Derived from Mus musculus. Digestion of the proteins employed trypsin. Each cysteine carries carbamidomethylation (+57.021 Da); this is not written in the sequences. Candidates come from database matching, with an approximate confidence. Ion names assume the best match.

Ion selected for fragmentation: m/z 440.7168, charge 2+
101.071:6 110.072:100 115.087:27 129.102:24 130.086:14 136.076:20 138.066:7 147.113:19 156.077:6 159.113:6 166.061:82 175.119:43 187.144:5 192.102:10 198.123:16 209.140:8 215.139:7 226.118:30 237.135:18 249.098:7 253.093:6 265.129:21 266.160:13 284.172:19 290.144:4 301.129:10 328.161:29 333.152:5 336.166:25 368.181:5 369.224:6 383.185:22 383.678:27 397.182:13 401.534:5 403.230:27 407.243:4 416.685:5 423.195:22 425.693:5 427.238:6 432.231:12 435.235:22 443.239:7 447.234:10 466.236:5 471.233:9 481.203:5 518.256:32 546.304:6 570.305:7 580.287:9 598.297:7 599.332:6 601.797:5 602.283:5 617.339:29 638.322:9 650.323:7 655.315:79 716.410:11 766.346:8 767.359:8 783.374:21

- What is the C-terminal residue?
  Arginine (R).

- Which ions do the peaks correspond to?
  175.119 [y1] | 290.144 [y2] | 403.230 [y3] | 518.256 [y4] | 655.315 [y5] | 328.161 [y5^2] | 783.374 [y6] | 226.118 [b2] | 766.346 [y6-17] | 383.185 [y6-18^2] | 383.678 [y6-17^2] | 198.123 [a2] | 253.093 [internal HD] | 481.203 [internal HDLD] | 101.071 [imm Q] | 110.072 [imm H]

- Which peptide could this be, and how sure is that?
  PQHDLDR (0.99)